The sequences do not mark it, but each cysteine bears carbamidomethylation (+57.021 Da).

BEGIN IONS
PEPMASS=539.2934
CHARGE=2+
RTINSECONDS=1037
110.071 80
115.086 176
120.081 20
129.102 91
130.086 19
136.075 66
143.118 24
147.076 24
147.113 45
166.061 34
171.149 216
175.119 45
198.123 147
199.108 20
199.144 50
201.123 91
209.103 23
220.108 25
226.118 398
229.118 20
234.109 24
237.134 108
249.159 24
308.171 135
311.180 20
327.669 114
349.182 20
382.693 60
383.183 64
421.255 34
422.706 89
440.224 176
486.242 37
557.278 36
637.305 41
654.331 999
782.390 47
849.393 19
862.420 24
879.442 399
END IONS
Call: VVPQPAHSSR (0.99)
PTMs: none; Monoisotopic mass: 1076.5727 Da; Matched intensity: 73%; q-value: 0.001; Order not fixed by the main ion series: none
Fragment assignments: 654.331 [y6]; 879.442 [y8]; 226.118 [internal-PQ]; 171.149 [a2]; 440.224 [y8^2+]; 198.123 [internal-PQ-CO]; 327.669 [y6^2+]; 110.071 [immonium H]; 383.183 [y7-NH3^2+]; 382.693 [y7-H2O^2+]; 199.144 [b2]; 782.390 [y7]; 175.119 [y1]; 637.305 [y6-NH3]; 486.242 [y4]; 557.278 [y5]; 862.420 [y8-NH3]; 209.103 [internal-AH]; 349.182 [y3]

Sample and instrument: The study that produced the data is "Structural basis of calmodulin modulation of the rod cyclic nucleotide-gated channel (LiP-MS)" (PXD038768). The sample was taken from Bos taurus. Sample conditions: material: rod outer segment membranes. The digestion used trypsin. Which instrument and fragmentation? Orbitrap Exploris 480 and HCD.